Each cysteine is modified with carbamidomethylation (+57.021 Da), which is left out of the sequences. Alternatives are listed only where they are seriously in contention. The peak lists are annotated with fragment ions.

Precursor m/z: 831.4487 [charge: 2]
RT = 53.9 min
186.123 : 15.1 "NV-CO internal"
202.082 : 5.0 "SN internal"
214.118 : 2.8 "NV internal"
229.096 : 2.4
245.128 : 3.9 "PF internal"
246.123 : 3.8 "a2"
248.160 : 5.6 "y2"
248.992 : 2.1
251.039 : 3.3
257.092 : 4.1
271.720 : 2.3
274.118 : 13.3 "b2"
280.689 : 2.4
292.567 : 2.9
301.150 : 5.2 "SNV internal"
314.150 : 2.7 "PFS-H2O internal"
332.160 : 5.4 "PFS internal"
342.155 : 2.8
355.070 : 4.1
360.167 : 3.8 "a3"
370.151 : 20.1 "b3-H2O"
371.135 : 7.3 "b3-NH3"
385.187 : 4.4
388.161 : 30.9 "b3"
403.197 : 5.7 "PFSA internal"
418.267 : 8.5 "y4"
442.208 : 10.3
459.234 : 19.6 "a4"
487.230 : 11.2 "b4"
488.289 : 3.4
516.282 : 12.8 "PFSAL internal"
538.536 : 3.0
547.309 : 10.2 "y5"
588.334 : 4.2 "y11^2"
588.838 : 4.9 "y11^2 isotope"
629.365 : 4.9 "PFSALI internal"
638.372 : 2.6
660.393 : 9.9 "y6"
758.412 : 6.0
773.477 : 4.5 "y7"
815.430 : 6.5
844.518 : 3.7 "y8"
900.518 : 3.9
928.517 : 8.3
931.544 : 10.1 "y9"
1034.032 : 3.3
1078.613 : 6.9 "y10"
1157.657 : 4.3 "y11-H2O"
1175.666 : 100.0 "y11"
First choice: WSNVPFSALIEGITK
Conf.: 0.99
Modifications: none
Calculated monoisotopic mass: 1660.8825 Da
Matched intensity: 82%
Cleavages seen: 11 of 14
Protein: NADPH--cytochrome P450 reductase (cprA, G0S5R5)
Location: 545-559
Protein's organism: Chaetomium thermophilum
Order not fixed by the main ion series: W1-S2, G12-I13, T14-K15

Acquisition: Taxonomy: Thermochaetoides thermophila. Sample details: material: purified mitochondrial complex I. Digestion of the proteins employed trypsin. Note that the data were acquired on Orbitrap Fusion Lumos with HCD fragmentation.